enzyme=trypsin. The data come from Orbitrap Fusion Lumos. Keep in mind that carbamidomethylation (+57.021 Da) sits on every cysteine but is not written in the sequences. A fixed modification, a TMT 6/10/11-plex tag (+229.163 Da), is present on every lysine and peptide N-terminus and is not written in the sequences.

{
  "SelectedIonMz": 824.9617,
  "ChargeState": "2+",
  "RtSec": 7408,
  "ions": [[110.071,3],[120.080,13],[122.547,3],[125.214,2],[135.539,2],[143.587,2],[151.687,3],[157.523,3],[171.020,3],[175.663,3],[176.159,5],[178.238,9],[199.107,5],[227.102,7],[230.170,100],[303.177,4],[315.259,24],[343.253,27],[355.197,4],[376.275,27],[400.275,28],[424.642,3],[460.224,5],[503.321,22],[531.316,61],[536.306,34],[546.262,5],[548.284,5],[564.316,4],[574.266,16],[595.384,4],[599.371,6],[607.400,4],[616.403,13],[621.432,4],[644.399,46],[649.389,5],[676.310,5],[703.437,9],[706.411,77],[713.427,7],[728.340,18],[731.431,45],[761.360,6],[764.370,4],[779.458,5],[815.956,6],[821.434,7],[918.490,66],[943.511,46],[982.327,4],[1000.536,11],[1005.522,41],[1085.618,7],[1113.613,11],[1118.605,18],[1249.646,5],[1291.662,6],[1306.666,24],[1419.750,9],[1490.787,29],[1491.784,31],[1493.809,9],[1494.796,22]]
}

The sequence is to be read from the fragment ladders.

With m/z 824.9617 and charge 2+, the precursor has a neutral mass of 1647.909 Da.

y series, read from the C-terminus, starting from water plus a proton (19.018):
y1 376.275: +357.257 = K(+229.16)
y2 536.306: +160.031 = C(+57.02)
y3 649.389: +113.083 = L/I
y4 706.411: +57.022 = G
y5 821.434: +115.023 = D
y6 918.490: +97.056 = P
y7 1005.522: +87.032 = S
y8 1118.605: +113.083 = L/I
y9 1249.646: +131.041 = M
y10 1306.666: +57.020 = G
Spacing between the final y ion and MH+: 342.25 = L/I with the terminal +229.16

b ladder (N-terminus first), start = proton (1.007):
b1 343.253: +342.246 = L/I with the terminal +229.16
b2 400.275: +57.022 = G
b3 531.316: +131.041 = M
b4 644.399: +113.083 = L/I
b5 731.431: +87.032 = S
b7 943.511: +212.080 = tentatively D + P, order unknown
b8 1000.536: +57.025 = G
b9 1113.613: +113.077 = L/I
The whole peptide (MH+ - H2O) lies 517.29 above the last b ion, matching tentatively C(+57.02) + K(+229.16), order unknown

The match is the peptide LGMLSPDGICK. Its calculated mass is 1647.909 Da. The ladders do not distinguish L from I.

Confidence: 0.99
Fragment matches: [(230.170, "cleaved tag"), (706.411, "y4"), (918.490, "y6"), (531.316, "b3"), (943.511, "b7"), (644.399, "b4"), (731.431, "b5"), (1005.522, "y7"), (536.306, "y2"), (400.275, "b2"), (343.253, "b1"), (376.275, "y1"), (1306.666, "y10"), (315.259, "a1"), (503.321, "a3"), (1118.605, "y8"), (616.403, "a4"), (1000.536, "b8"), (1113.613, "b9"), (703.437, "a5"), (1085.618, "a9"), (713.427, "b5-H2O"), (821.434, "y5"), (815.956, "parent-H2O++"), (1249.646, "y9"), (649.389, "y3")]